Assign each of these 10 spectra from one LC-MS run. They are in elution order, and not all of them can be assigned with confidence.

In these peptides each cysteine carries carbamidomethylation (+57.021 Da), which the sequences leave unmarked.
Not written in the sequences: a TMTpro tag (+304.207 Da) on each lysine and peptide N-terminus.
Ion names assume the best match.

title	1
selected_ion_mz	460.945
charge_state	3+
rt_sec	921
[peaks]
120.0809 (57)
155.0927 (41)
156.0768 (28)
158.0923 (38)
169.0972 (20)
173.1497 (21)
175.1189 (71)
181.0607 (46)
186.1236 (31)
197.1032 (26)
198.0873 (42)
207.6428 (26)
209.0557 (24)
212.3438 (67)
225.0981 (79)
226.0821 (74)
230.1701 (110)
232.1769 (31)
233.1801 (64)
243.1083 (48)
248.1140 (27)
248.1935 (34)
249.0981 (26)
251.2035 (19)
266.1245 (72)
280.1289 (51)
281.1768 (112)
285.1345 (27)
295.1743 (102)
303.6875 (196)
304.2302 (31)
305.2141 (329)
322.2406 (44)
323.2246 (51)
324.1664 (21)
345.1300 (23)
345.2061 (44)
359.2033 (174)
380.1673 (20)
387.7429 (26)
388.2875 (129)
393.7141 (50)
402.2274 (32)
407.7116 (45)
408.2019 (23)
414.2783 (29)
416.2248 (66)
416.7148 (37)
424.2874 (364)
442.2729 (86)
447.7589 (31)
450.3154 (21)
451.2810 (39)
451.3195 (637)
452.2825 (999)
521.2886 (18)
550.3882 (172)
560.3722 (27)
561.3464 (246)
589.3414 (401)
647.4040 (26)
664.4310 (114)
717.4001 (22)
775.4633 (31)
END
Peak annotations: y1 +K = 451.3195; y2 +V = 550.3882; b1 +H = 442.2729; b2 +F = 589.3414; b2^2 = 295.1743; b5^2 +GGQ = 416.2248; y5-17 = 775.4633; b5-17^2 = 407.7116; a1 = 414.2783; a2 = 561.3464; GGQ internal = 243.1083; F immonium = 120.0809; intact tag = 305.2141
Peptide call: HFGGQVK, 30%
Measured neutral mass: 1379.813 Da

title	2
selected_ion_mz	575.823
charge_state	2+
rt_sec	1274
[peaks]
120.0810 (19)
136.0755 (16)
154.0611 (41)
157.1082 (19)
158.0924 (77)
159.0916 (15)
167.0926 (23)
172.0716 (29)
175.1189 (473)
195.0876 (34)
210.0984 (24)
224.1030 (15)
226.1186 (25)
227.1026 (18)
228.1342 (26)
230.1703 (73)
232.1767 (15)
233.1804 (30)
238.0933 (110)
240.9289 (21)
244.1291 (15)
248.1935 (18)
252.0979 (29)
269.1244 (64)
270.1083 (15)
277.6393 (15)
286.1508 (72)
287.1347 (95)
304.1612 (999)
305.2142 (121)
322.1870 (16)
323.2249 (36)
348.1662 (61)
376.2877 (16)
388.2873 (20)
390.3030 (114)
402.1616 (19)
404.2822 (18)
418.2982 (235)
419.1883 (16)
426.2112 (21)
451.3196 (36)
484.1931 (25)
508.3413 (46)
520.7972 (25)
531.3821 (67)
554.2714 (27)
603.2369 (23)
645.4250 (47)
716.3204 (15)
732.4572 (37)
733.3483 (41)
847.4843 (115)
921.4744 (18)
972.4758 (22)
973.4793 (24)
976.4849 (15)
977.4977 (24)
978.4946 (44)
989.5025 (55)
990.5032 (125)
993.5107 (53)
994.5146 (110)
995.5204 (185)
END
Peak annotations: y1 +R = 175.1189; y2 +E = 304.1612; y3 +D = 419.1883; y6 +LNS = 733.3483; b1 +I = 418.2982; b2 +L = 531.3821; b3 +N = 645.4250; b4 +S = 732.4572; b5 +D = 847.4843; y1-18 = 157.1082; y1-17 = 158.0924; y2-18 = 286.1508; y2-17 = 287.1347; y3-17 = 402.1616; y5-17 = 603.2369; y6-17 = 716.3204; a1 = 390.3030; LN internal = 228.1342; intact tag = 305.2142
Peptide call: ILNSDER, 85%
Modifications: only the fixed ones
Formula: C42[13C]7H84N12[15N]2O17
Bond coverage: 6 of 6
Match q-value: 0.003
Measured neutral mass: 1149.631 Da
Order taken from the database: none

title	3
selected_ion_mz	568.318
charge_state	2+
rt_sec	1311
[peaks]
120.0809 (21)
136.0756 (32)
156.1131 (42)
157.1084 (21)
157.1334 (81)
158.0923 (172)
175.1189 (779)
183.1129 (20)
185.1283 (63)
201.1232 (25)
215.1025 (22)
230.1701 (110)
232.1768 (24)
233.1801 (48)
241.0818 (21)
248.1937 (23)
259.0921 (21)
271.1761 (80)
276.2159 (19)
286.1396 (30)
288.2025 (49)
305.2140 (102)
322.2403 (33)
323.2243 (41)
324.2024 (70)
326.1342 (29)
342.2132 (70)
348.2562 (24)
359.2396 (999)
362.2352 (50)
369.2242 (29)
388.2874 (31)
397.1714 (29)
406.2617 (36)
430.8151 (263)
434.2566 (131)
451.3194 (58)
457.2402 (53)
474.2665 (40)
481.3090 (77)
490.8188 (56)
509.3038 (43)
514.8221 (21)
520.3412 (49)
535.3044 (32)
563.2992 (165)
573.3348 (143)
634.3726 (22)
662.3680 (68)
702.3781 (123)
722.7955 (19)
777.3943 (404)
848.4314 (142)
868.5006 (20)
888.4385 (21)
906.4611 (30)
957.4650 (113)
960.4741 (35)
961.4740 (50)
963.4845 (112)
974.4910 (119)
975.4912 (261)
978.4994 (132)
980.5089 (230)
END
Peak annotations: y1 +R = 175.1189; y2 +L = 288.2025; y3 +A = 359.2396; y4 +D = 474.2665; y5 +V = 573.3348; y6 +E = 702.3781; b1 +E = 434.2566; b2 +E = 563.2992; b3 +V = 662.3680; b4 +D = 777.3943; b5 +A = 848.4314; y1-18 = 157.1084; y1-17 = 158.0923; y2-17 = 271.1761; y3-17 = 342.2132; y4-17 = 457.2402; a1 = 406.2617; a2 = 535.3044; a3 = 634.3726; AL-28 internal = 157.1334; AL internal = 185.1283; VD internal = 215.1025; VDA internal = 286.1396; intact tag = 305.2140
Peptide call: EEVDALR, 95%
Modifications: only the fixed ones
Formula: C42[13C]7H83N11[15N]2O17
Bond coverage: 6 of 6
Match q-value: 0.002
Measured neutral mass: 1134.621 Da
Order taken from the database: none

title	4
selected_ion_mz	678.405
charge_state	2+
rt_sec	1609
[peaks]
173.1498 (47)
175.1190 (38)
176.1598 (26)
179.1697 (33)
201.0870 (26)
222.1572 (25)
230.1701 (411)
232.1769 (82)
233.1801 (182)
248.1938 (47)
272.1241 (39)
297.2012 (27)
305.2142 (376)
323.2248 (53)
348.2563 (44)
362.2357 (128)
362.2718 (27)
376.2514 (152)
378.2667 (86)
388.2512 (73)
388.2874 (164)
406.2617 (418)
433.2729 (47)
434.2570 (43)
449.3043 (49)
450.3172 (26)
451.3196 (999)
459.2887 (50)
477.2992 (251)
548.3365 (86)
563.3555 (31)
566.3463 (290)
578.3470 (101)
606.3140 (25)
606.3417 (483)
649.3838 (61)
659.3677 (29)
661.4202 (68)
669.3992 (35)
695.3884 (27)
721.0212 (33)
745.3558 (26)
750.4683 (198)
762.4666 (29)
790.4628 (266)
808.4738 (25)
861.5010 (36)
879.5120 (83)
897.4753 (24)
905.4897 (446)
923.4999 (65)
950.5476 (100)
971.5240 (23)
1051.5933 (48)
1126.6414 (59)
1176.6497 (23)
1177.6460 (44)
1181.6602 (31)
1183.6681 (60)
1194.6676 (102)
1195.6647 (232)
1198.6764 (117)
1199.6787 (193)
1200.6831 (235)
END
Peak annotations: y1 +K = 451.3196; y2 +D = 566.3463; y4 +AL = 750.4683; y5 +E = 879.5120; y6 +A = 950.5476; b1 +T = 406.2617; b2 +A = 477.2992; b3 +E = 606.3417; b5 +AL = 790.4628; b6 +D = 905.4897; y2-18 = 548.3365; y3-18 = 661.4202; y5-18 = 861.5010; b2-18 = 459.2887; b4-18 = 659.3677; a1 = 378.2667; a2 = 449.3043; a3 = 578.3470; a5 = 762.4666; p-18^2 = 669.3992; AE internal = 201.0870; AEA internal = 272.1241; intact tag = 305.2142
Peptide call: TAEALDK, 55%
Measured neutral mass: 1354.795 Da

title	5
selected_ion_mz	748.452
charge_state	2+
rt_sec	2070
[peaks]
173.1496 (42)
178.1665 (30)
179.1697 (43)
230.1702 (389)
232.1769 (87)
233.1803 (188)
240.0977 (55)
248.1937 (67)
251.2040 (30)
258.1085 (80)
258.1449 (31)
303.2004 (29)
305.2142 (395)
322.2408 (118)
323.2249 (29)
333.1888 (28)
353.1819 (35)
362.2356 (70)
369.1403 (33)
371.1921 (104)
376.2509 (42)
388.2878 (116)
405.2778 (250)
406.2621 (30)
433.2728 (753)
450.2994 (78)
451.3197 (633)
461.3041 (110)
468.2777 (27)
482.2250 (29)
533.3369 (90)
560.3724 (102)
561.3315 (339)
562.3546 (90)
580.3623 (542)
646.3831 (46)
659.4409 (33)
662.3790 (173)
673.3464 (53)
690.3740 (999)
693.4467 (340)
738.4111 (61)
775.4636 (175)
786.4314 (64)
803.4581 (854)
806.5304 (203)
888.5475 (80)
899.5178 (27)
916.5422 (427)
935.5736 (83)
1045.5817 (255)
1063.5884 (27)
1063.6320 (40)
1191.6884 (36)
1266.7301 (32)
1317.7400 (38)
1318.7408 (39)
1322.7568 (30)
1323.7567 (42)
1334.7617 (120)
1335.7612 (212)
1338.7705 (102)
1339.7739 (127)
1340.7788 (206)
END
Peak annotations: y1 +K = 451.3197; y2 +E = 580.3623; y3 +L = 693.4467; y4 +I = 806.5304; y5 +E = 935.5736; y6 +Q = 1063.6320; b1 +Q = 433.2728; b2 +Q = 561.3315; b3 +E = 690.3740; b4 +I = 803.4581; b5 +L = 916.5422; b6 +E = 1045.5817; y2-18 = 562.3546; b3-17 = 673.3464; b4-17 = 786.4314; b5-17 = 899.5178; a1 = 405.2778; a2 = 533.3369; a3 = 662.3790; a4 = 775.4636; a5 = 888.5475; QE-18 internal = 240.0977; QE internal = 258.1085; QEI-18 internal = 353.1819; QEI internal = 371.1921; intact tag = 305.2142
Peptide call: QQEILEK, 30%; alternatively QQELLEK, 30%; alternatively QQELIEK, 30%
The sequence fits with Ile and with Leu.
Measured neutral mass: 1494.889 Da

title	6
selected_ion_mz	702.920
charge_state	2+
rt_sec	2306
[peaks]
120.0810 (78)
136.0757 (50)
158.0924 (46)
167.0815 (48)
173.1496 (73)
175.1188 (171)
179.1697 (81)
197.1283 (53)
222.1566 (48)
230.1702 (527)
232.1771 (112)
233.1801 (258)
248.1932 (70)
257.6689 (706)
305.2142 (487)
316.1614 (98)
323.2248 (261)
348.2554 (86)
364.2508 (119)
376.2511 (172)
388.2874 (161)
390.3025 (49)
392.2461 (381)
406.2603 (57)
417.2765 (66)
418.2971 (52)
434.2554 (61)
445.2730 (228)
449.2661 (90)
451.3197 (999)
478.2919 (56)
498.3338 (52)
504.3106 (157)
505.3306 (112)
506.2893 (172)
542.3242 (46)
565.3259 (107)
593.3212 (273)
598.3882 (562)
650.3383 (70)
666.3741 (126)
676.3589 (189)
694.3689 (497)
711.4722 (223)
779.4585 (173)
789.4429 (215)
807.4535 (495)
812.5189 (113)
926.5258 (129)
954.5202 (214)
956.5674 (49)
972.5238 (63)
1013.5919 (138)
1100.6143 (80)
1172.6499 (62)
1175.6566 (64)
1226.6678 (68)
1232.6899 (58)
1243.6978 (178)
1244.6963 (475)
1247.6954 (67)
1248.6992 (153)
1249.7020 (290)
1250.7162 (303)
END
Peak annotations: y1 +K = 451.3197; y2 +F = 598.3882; y3 +L = 711.4722; y6 +GTS = 956.5674; y7 +G = 1013.5919; b1 +S = 392.2461; b2 +G = 449.2661; b3 +G = 506.2893; b5 +TS = 694.3689; b6 +L = 807.4535; b7 +F = 954.5202; b5-18 = 676.3589; b6-18 = 789.4429; a1 = 364.2508; a3 = 478.2919; a5 = 666.3741; a6 = 779.4585; a7 = 926.5258; F immonium = 120.0810; intact tag = 305.2142
Peptide call: SGGTSLFK, 50%
Measured neutral mass: 1403.825 Da

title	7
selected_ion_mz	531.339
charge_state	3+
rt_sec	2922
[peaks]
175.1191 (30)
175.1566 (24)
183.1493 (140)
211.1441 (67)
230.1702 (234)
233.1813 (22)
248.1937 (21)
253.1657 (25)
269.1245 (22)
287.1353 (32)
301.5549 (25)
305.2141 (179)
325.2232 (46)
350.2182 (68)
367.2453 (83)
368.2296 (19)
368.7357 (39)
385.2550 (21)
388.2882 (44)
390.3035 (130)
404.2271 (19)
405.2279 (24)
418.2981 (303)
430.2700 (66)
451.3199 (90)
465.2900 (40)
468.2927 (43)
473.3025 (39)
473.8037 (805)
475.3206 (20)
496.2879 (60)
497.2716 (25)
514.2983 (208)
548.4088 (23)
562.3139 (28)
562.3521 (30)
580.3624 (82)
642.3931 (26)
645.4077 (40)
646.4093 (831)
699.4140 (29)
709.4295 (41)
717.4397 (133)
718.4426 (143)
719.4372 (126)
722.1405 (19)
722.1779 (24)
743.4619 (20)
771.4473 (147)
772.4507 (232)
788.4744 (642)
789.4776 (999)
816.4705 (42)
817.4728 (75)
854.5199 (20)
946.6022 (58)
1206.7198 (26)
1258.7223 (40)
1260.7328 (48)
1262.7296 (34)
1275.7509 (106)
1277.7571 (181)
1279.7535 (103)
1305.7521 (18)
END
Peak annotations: y1 +K = 451.3199; y2 +E = 580.3624; y3^2 +R = 368.7357; y5 +PI = 946.6022; y5^2 = 473.8037; b1 +L = 418.2981; b3 +LD = 646.4093; b4 +P = 743.4619; y2-18 = 562.3521; y3-17 = 719.4372; y5-17^2 = 465.2900; a1 = 390.3035; PIR internal = 367.2453; PIRE internal = 496.2879; intact tag = 305.2141
Peptide call: LLDPIREK, 90%
Modifications: only the fixed ones
Formula: C60[13C]14H128N14[15N]4O19
Bond coverage: 6 of 7
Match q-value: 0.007
Species: Rattus norvegicus
Measured neutral mass: 1590.995 Da
Order taken from the database: L2-D3

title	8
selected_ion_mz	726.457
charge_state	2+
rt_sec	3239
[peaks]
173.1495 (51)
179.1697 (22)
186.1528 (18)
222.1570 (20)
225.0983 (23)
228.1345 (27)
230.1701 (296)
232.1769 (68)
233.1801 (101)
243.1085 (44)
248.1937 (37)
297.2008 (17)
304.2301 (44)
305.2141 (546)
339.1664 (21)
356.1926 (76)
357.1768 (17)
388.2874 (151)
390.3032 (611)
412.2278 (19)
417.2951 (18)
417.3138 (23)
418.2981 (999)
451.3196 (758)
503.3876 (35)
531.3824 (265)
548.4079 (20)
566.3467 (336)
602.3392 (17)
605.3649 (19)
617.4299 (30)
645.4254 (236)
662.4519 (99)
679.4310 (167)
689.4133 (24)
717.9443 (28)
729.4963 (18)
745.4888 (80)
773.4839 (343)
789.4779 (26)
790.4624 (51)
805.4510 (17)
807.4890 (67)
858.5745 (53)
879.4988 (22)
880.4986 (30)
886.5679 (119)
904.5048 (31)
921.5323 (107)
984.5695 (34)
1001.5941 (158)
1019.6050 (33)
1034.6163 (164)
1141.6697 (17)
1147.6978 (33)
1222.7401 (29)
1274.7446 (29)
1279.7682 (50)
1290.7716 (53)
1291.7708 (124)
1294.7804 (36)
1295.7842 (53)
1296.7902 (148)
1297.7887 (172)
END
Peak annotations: y1 +K = 451.3196; y3 +VE = 679.4310; y4 +Q = 807.4890; y5 +N = 921.5323; y6 +L = 1034.6163; b1 +I = 418.2981; b2 +L = 531.3824; b3 +N = 645.4254; b4 +Q = 773.4839; b6 +VE = 1001.5941; y4-18 = 789.4779; y4-17 = 790.4624; y5-17 = 904.5048; b6-17 = 984.5695; a1 = 390.3032; a2 = 503.3876; a3 = 617.4299; a4 = 745.4888; p-17^2 = 717.9443; LN internal = 228.1345; NQ internal = 243.1085; QVE-18 internal = 339.1664; LNQ internal = 356.1926; QVE internal = 357.1768; intact tag = 305.2141
Peptide call: ILNQVEK, 60%
Measured neutral mass: 1450.899 Da

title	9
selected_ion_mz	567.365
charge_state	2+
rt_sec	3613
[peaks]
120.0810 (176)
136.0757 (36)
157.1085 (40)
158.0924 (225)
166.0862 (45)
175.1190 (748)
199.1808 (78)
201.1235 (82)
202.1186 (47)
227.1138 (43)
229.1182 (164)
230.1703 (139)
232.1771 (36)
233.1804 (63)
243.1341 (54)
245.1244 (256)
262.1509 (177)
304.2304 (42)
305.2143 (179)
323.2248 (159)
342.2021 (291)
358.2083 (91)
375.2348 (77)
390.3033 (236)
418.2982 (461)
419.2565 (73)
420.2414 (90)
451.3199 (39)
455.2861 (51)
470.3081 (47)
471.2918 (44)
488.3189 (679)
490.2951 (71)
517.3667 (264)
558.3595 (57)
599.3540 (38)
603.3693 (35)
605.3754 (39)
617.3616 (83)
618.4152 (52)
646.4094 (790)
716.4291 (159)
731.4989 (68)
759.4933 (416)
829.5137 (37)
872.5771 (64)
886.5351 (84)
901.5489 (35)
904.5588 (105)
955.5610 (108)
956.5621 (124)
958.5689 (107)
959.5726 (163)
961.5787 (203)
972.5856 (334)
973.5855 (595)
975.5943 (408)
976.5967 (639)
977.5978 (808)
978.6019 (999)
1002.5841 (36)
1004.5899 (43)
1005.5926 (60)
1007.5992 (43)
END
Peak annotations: y1 +R = 175.1190; y2 +S = 262.1509; y3 +I = 375.2348; y4 +L = 488.3189; y5 +E = 617.3616; y6 +V = 716.4291; b1 +I = 418.2982; b2 +V = 517.3667; b3 +E = 646.4094; b4 +L = 759.4933; b5 +I = 872.5771; y1-18 = 157.1085; y1-17 = 158.0924; y2-17 = 245.1244; y3-17 = 358.2083; y4-18 = 470.3081; y4-17 = 471.2918; y5-18 = 599.3540; a1 = 390.3033; a3 = 618.4152; a4 = 731.4989; p-18^2 = 558.3595; IS internal = 201.1235; VE internal = 229.1182; EL internal = 243.1341; VEL internal = 342.2021; VELI internal = 455.2861; intact tag = 305.2143
Peptide call: IVELISR, 75%; alternatively LVELLSR, 15%
The sequence fits with Ile and with Leu.
Measured neutral mass: 1132.715 Da

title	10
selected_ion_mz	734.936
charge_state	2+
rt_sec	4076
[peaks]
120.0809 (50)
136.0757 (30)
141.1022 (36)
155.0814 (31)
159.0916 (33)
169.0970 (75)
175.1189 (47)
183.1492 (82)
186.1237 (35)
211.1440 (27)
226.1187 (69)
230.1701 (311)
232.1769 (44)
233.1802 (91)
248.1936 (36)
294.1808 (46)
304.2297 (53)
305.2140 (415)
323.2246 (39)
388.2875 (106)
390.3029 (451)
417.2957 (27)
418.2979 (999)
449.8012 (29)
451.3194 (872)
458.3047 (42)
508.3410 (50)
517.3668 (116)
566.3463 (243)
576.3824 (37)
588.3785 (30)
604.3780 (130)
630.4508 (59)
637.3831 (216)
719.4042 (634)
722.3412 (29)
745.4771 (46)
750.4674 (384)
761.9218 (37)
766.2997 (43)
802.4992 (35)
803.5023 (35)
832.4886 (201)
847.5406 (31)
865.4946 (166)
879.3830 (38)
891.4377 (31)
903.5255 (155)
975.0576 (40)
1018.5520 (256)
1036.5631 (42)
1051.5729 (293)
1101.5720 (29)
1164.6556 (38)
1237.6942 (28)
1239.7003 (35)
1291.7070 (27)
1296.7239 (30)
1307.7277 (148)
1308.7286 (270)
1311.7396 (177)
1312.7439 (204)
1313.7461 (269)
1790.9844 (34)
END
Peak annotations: y1 +K = 451.3194; y2 +D = 566.3463; y3 +A = 637.3831; y4 +L = 750.4674; y5 +D = 865.4946; y6 +W = 1051.5729; b1 +I = 418.2979; b2 +W = 604.3780; b3 +D = 719.4042; b4 +L = 832.4886; b5 +A = 903.5255; b6 +D = 1018.5520; a1 = 390.3029; a2 = 576.3824; W immonium = 159.0916; intact tag = 305.2140
Peptide call: IWDLADK, 70%; alternatively LWDIADK, 15%
The sequence fits with Ile and with Leu.
Measured neutral mass: 1467.857 Da

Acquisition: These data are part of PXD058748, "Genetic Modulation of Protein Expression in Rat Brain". Organism of origin: Rattus norvegicus. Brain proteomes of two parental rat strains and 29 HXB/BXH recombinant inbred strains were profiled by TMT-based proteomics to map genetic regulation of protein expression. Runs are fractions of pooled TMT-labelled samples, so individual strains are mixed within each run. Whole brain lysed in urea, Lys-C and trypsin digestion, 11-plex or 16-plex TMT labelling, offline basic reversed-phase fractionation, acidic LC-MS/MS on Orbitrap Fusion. Sample conditions: material: whole brain. The proteins were cleaved with trypsin. Peptides were fragmented with HCD and the spectra were recorded on Orbitrap Fusion.